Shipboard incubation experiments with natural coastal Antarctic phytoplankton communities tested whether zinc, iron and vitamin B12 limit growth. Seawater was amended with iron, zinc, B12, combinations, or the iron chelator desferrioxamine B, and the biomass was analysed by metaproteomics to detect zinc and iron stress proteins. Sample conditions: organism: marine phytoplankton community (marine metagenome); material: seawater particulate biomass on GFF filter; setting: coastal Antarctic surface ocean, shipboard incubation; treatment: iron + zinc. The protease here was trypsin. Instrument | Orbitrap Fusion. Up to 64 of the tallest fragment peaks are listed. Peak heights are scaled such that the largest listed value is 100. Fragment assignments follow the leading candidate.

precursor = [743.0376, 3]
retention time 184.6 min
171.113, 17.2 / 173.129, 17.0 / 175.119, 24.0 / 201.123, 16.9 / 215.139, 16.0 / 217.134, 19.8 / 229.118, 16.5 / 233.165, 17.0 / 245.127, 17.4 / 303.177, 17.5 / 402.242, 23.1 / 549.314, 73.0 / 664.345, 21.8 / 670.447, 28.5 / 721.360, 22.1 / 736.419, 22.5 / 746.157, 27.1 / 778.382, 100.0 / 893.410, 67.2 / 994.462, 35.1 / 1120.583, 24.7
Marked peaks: 171.113 = b2, 175.119 = y1, 201.123 = int LD-CO, 215.139 = int LT, 217.134 = int PF-CO, 229.118 = int LD, 245.127 = int PF, 303.177 = y3, 402.242 = y4, 549.314 = y5, 664.345 = y6, 721.360 = y7, 778.382 = y8, 893.410 = y9, 994.462 = y10
Proposed sequence: LGDSFKPFLDLTDGGDFVGAR [99%]
Modifications: none
Formula: C101H151N25O32
Monoisotopic mass: 2226.0957 Da
Precursor error: -2.1 ppm
Share of listed intensity explained: 78%
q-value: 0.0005
Order not shown by the fragments: L1-G2, D3-L11, G19-A20